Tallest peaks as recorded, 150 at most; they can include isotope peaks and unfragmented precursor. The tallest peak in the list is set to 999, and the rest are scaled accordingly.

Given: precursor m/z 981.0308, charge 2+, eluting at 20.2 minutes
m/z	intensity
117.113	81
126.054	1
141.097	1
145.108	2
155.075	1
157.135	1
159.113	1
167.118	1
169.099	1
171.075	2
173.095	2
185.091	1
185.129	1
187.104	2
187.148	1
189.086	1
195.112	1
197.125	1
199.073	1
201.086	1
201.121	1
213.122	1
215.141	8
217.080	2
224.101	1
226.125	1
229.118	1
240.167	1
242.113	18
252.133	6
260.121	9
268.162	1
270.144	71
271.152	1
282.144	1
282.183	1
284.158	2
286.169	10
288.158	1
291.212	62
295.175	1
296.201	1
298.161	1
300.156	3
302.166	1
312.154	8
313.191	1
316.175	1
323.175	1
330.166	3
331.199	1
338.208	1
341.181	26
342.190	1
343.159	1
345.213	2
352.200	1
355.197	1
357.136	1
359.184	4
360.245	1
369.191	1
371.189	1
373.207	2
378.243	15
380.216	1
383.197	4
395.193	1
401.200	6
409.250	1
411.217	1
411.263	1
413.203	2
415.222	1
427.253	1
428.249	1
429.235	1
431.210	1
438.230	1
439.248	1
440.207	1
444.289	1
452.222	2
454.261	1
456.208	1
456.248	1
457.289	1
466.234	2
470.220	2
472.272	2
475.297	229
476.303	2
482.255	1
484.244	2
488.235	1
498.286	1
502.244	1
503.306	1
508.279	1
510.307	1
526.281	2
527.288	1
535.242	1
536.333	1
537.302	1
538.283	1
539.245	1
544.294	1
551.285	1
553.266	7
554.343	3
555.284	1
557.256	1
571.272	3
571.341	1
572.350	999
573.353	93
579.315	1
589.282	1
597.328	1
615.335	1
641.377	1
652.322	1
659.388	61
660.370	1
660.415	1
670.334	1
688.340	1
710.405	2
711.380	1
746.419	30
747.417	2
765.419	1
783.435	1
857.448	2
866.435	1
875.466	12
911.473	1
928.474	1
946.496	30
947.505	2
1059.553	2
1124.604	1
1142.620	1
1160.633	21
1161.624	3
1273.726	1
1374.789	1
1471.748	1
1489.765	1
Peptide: VSTAIDTITLAESSPPSK(itraq4)
Estimated confidence: 99%
Other candidates: none
Mods: an iTRAQ 4-plex tag on K18 | Mass error: -0.8 ppm | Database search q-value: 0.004 | Protein: glucan endo-1,3-beta-D-glucosidase (COLO4_21320, A0A1R3IU39) | Species: Corchorus olitorius | Residues whose order the peaks leave open: V1-S2, A4-I5, D6-T7, T9-L10
Ions assigned: 572.350 y4, 475.297 y3, 573.353 y4+i, 117.113 reporter, 270.144 b3-H2O, 291.212 y1, 659.388 y5, 946.496 y8, 746.419 y6, 341.181 b4-H2O, 1160.633 y10, 378.243 y2, 875.466 y7, 312.154 internal IDT-H2O, 215.141 internal TI, 401.200 internal TAID, 300.156 internal AID, 554.343 y4-H2O, 330.166 internal IDT, 476.303 y3+i, 145.108 tag ion, 747.417 y6+i, 373.207 internal STAI, 947.505 y8+i, 217.080 internal DT, 857.448 y7-H2O, 171.075 internal ST-H2O, 187.104 b2, 472.272 b5, 282.144 internal SPP, 185.129 internal AI, 288.158 b3, 457.289 y3-H2O, 641.377 y5-H2O, 454.261 b5-H2O, 229.118 internal ID, 415.222 internal TLAE, 185.091 internal SP, 1273.726 y11, 157.135 internal AI-CO, 431.210 internal DTIT, 201.086 internal AE, 1142.620 y10-H2O, 670.334 b7-H2O, 1489.765 y13, 189.086 internal ST, 159.113 a2, 928.474 y8-H2O, 783.435 b8-H2O, 167.118 internal PP-CO, 195.112 internal PP, 688.340 b7, 1471.748 y13-H2O, 169.099 b2-H2O, 199.073 internal DT-H2O

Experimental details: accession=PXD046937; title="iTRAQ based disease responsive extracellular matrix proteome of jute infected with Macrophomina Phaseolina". The sample originates from Corchorus olitorius. Experimental condition: run type: fraction series; material: seedling extracellular matrix; extract: CaCl2-extracted cell wall proteins; itraq mix: uninfected control (114), Macrophomina phaseolina infected 24 h (115), 48 h (116), 96 h (117); fraction: SCX fraction 1. Protease for the digest: trypsin. Instrument for these spectra: TripleTOF 6600.